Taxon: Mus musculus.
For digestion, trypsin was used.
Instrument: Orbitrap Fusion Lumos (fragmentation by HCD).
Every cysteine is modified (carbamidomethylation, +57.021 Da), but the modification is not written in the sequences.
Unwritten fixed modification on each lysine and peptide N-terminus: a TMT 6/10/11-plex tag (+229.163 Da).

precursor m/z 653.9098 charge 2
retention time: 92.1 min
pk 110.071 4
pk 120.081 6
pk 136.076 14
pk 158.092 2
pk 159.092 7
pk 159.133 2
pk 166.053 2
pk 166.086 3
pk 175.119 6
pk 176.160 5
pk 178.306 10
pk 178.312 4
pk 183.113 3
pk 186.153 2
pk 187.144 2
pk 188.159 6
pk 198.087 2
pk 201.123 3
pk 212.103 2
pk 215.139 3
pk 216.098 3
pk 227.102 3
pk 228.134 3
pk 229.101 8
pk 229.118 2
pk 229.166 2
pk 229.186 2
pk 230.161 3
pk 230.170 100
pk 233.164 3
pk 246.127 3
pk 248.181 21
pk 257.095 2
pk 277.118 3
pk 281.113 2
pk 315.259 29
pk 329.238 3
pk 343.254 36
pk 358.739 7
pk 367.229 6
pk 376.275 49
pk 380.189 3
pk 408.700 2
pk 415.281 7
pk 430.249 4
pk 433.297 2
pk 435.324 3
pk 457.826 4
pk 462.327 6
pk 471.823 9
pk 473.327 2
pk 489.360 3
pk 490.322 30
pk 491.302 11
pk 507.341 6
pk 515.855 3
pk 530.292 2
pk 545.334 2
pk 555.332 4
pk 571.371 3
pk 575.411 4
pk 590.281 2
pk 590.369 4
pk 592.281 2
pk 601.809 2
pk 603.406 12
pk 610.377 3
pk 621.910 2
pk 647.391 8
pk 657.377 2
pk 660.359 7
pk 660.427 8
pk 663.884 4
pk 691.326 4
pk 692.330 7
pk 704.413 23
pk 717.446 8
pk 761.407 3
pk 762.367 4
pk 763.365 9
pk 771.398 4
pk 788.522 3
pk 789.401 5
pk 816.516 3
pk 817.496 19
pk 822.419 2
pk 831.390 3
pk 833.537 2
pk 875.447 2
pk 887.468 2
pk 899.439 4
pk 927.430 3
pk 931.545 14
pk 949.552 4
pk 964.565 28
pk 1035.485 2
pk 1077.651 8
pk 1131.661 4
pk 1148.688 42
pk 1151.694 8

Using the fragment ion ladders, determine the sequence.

For the precursor at m/z 653.9098 in charge state 2+, the neutral mass is 1305.805 Da.

y series read C-terminus first; origin at water plus a proton (19.018):
y1 376.275: +357.257 = K(+229.16)
y2 491.302: +115.027 = D
y3 590.369: +99.067 = V
y4 647.391: +57.022 = G
y5 704.413: +57.022 = G
y6 817.496: +113.083 = L/I
y7 964.565: +147.069 = F
What is left from the last y ion to MH+: 342.25 = L/I with the terminal +229.16

Here is the b series, read from the N-terminus and starting from a proton (1.007):
b1 343.254: +342.247 = L/I with the terminal +229.16
b2 490.322: +147.068 = F
b3 603.406: +113.084 = L/I
b4 660.427: +57.021 = G
b5 717.446: +57.019 = G
b6 816.516: +99.070 = V
b7 931.545: +115.029 = D
Going from the last b ion to the whole peptide (MH+ minus water): 357.26 = K(+229.16)

Peptide: IFLGGVDK | calculated mass: 1305.806 Da. The ladders do not distinguish L from I.

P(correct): 99%
Assignments:
| m/z | ion |
|---|---|
| 120.081 | F immonium |
| 228.134 | internal LGG |
| 230.170 | whole tag |
| 315.259 | a1+ |
| 343.254 | b1+ |
| 376.275 | y1+ |
| 462.327 | a2+ |
| 490.322 | b2+ |
| 491.302 | y2+ |
| 575.411 | a3+ |
| 590.369 | y3+ |
| 603.406 | b3+ |
| 647.391 | y4+ |
| 660.427 | b4+ |
| 704.413 | y5+ |
| 717.446 | b5+ |
| 788.522 | a6+ |
| 816.516 | b6+ |
| 817.496 | y6+ |
| 931.545 | b7+ |
| 964.565 | y7+ |